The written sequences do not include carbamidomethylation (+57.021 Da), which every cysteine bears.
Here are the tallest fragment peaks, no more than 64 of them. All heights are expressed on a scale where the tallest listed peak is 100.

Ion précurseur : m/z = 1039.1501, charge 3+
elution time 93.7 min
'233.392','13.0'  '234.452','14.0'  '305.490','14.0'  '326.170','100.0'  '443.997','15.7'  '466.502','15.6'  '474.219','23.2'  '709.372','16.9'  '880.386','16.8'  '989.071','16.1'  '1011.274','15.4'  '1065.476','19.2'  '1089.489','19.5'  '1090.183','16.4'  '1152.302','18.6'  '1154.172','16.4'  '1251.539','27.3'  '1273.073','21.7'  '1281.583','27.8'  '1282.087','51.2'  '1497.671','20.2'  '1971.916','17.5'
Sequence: VEPLDPPEGSSPGEQVFVEGYENGKPDDK
Chance of being right: 60%
Alternative assignments: none close
Observed mass: 3114.428 Da
Fragment ions: 326.170 = b3, 474.219 = y4, 1065.476 = y9, 1251.539 = y11, 1273.073 = y24-NH3^2, 1281.583 = y24^2, 1282.087 = y24^2 13C, 1497.671 = y13

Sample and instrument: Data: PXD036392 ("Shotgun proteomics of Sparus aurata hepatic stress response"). Sample from Sparus aurata. The sample: material: liver; trial: overcrowding; time: 54 days. Proteolysis: trypsin. Spectra from Q Exactive.